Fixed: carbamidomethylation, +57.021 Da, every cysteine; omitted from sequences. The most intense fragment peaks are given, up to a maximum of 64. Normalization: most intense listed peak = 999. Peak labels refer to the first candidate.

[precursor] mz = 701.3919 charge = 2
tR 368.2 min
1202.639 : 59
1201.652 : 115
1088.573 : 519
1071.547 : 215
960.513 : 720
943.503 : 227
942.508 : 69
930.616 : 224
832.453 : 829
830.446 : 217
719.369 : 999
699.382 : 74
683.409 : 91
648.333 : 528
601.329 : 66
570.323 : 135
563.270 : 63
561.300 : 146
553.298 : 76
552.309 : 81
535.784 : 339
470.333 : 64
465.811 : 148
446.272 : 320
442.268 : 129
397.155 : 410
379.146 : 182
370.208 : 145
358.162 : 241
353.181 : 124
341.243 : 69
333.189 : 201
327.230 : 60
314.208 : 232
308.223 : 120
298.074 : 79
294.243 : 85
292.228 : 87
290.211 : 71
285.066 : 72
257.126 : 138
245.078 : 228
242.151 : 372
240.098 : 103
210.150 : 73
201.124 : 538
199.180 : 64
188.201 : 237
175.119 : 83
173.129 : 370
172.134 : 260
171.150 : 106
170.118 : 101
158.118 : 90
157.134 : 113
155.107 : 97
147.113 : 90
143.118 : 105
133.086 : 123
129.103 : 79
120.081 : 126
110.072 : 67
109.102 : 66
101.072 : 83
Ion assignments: 101.072 Imm-Q; 173.129 a2; 175.119 y1; 201.124 b2; 242.151 internal IQ; 257.126 internal QQ; 314.208 b3; 333.189 y3; 370.208 internal IQQ; 442.268 b4; 446.272 y4; 535.784 y10-H2O^2; 552.309 b5-H2O; 553.298 b5-NH3; 561.300 y5; 570.323 b5; 601.329 y11^2; 648.333 y6; 683.409 b6; 719.369 y7; 832.453 y8; 942.508 y9-H2O; 960.513 y9; 1071.547 y10-NH3; 1088.573 y10; 1201.652 y11
Proposed sequence: SLIQQLASDLGTR
ID confidence: 99%
Modified residues: none; Calculated monoisotopic mass: 1400.7623 Da; Precursor error: +4.9 ppm; Observed mass: 1400.769 Da; Residues whose order the peaks leave open: S1-L2, G11-T12

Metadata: Sample source (organism): Homo sapiens. Recorded for this sample: extract: multidrug inhibitor bead kinase enrichment; method: 2 m monolithic silica-C18 column, Q Exactive. Frag. method: HCD.